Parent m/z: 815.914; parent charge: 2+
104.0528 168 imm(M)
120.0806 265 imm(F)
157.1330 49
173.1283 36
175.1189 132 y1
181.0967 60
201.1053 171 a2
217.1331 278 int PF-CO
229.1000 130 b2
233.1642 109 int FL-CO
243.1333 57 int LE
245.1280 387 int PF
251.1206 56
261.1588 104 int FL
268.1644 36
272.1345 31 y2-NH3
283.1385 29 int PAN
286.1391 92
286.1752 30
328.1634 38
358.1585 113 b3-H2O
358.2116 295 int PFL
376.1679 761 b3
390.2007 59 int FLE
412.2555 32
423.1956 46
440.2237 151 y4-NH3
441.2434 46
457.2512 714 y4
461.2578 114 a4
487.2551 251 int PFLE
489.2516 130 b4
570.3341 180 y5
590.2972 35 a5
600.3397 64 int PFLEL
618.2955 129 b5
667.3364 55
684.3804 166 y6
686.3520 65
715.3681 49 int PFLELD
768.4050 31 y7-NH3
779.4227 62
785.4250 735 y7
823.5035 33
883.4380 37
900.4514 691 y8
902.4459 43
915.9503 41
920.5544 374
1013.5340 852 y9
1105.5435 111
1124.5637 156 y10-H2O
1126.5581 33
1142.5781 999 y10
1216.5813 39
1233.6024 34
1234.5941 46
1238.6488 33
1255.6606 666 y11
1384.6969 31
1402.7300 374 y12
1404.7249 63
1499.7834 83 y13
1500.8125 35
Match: MPFLELDTNLPANR (99%)
Formula: C72H115N19O22S; Monoisotopic mass: 1629.8185 Da; Explained intensity: 85%; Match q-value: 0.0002; Order taken from the database: P11-N13

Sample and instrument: Digestion: trypsin. For these measurements the instrument was Orbitrap Fusion Lumos.